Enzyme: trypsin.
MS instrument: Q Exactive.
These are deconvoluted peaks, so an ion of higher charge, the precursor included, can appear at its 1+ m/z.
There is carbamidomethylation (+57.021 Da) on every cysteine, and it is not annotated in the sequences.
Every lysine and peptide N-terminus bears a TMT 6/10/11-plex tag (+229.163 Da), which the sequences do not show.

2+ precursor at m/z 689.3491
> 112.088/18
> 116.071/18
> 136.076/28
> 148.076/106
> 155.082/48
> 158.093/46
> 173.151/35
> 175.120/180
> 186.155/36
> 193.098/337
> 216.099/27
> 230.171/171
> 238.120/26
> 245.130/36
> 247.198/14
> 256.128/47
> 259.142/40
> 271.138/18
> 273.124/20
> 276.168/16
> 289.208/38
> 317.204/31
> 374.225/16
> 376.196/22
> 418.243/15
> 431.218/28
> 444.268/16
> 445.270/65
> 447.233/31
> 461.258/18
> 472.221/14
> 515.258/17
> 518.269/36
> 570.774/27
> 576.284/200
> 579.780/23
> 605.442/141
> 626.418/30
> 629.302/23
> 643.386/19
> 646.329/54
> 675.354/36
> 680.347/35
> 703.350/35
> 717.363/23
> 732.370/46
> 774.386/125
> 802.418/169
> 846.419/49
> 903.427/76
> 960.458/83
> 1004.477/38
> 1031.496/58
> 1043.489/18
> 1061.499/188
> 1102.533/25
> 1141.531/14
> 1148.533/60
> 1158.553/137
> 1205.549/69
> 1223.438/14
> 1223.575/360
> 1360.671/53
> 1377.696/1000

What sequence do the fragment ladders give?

With m/z 689.3491 and charge 2+, the precursor has a neutral mass of 1376.684 Da.

y ions read from the C-terminal end; the starting point is water plus a proton (19.018):
y1 175.120: +156.102 = R
y2 276.168: +101.048 = T
y4 418.243: +142.075 = maybe A + A
y6 646.329: +228.086 = a gap consistent with M + P, or N + N
y7 703.350: +57.021 = G
y8 802.418: +99.068 = V
y10 1004.477: +202.059 = a gap consistent with A + M, or D + S
y11 1061.499: +57.022 = G
From: last y ion; to: whole peptide (MH+); difference: 316.19 = S with the terminal +229.16

b ions in order from the N-terminus, measured from a proton (1.007):
b1 317.204: +316.197 = S with the terminal +229.16
b2 374.225: +57.021 = G
b3 461.258: +87.033 = S
b4 576.284: +115.026 = D
b5 675.354: +99.070 = V
b6 732.370: +57.016 = G
b7 846.419: +114.049 = N
b8 960.458: +114.039 = N
b9 1031.496: +71.038 = A
b10 1102.533: +71.037 = A
Difference between MH+ less water and the last b ion: 257.15 = a gap consistent with R + T

SGSDVGNNAATR is the matched peptide, and its calculated mass is 1376.685 Da.

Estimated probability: 99%
Fragment annotation:
y1	175.120
y2	276.168
y4	418.243
y6	646.329
y7	703.350
y8	802.418
y10	1004.477
y11	1061.499
b1	317.204
b2	374.225
b3	461.258
b4	576.284
b5	675.354
b6	732.370
b7	846.419
b8	960.458
b9	1031.496
b10	1102.533
y1-NH3	158.093
y2-NH3	259.142
y5-NH3	515.258
y6-NH3	629.302
y11-H2O	1043.489
a1	289.208
p-H2O 2+	680.347
p	1377.696
imm. R-NH3	112.088
cleaved tag	230.171